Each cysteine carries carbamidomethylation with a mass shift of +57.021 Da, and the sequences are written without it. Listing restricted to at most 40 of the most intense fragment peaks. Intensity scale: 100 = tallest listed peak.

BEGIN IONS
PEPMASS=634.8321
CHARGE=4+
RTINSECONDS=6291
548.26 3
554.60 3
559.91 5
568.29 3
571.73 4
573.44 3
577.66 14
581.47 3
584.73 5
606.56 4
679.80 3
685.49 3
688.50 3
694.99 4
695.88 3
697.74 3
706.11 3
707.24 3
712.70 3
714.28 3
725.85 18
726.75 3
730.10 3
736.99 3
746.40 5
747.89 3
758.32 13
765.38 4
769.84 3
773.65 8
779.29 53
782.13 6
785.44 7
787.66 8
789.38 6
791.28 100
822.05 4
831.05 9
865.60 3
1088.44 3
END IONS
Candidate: DEYEKQLVHVFANSSTVKVPVF (good, 90%)
Theoretical neutral mass: 2535.3009 Da
Explained intensity: 52%
Bonds covered: 8 of 21
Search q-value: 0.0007
Organism: Schizosaccharomyces pombe
Fragment ions:
mz,ion
577.66,b15-H2O(3+) or b15-NH3(3+)
688.50,y6
694.99,b11(2+)
725.85,b19(3+)
758.32,b20(3+)
787.66,b13(2+)
789.38,y7
791.28,b21(3+)
831.05,b14(2+)

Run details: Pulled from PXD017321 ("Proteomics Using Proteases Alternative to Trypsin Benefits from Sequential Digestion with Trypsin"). The analysed material came from Schizosaccharomyces pombe OY26. Cells lysed in RIPA with protease inhibitors, short in-gel run on 4-12% Bis-Tris gel, reduction/alkylation, in-gel digestion (AspN or GluC, 16 h), C18 StageTip desalting; nanoLC C18 110 min gradient, Orbitrap Elite, top-20 CID in ion trap. The sample: strain: oy26; material: whole cell lysate; extract: in-gel digest with AspN. Proteolysis: Asp-N. Peptides were fragmented with CID and the spectra were recorded on LTQ Orbitrap Elite. The fragment scans are low resolution (about ±0.5 m/z).